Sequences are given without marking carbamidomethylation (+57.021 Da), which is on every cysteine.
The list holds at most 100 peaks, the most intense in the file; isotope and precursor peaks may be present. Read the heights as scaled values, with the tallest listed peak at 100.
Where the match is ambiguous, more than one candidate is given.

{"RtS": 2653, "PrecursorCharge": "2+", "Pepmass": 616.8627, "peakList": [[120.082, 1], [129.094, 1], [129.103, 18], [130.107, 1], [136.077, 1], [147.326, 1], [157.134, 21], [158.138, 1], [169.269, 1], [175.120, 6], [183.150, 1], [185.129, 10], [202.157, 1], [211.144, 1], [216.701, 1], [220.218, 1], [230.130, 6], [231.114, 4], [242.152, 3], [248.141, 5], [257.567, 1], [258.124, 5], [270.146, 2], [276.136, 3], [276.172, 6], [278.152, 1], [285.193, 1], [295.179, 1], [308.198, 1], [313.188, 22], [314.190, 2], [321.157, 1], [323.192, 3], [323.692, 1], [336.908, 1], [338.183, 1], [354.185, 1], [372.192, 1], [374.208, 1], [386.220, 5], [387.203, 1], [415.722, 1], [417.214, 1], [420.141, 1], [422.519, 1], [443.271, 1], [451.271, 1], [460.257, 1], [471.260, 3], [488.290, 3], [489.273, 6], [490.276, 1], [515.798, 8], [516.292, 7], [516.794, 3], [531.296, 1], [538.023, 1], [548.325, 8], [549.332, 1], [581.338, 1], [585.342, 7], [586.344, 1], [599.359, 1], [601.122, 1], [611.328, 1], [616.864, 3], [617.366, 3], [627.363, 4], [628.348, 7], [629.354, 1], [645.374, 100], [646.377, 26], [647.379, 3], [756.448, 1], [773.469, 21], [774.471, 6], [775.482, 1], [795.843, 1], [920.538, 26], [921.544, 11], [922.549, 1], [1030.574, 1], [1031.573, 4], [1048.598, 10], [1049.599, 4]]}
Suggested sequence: AIQFKPPLYR
How sure: very strong
Modifications: none | Calculated monoisotopic mass: 1231.7077 Da | Matched intensity: 80% | Source protein: Small RNA 2'-O-methyltransferase (HENMT1, Q5T8I9) | Residues: 24-33 | Taxon: Homo sapiens | Neutral mass: 1231.711 Da
Peak assignments: 175.120: y1, 338.183: y2, 451.271: y3, 548.325: y4, 645.374: y5, 323.192: y5(2+), 773.469: y6, 920.538: y7, 1048.598: y8, 185.129: b2, 313.188: b3, 460.257: b4, 321.157: y2-17, 531.296: y4-17, 628.348: y5-17, 756.448: y6-17, 1031.573: y8-17, 516.292: y8-17(2+), 295.179: b3-18, 157.134: a2, 285.193: a3, 616.864: parent(2+), 183.150: int(PL-28), 211.144: int(PL), 242.152: int(IQ), 248.141: int(QF-28), 276.136: int(QF), 276.172: int(FK), 308.198: int(PPL), 374.208: int(PLY), 471.260: int(PPLY), 120.082: F immonium, 136.077: Y immonium, 158.138: a2+i, 314.190: b3+i, 323.692: y5(2+)+i, 516.794: y8-17(2+)+i, 549.332: y4+i, 617.366: parent(2+)+i, 629.354: y5-17+i, 646.377: y5+i, 647.379: y5+2i, 774.471: y6+i, 921.544: y7+i, 922.549: y7+2i, 1049.599: y8+i

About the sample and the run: Material from Homo sapiens was analysed. Frag. method: HCD.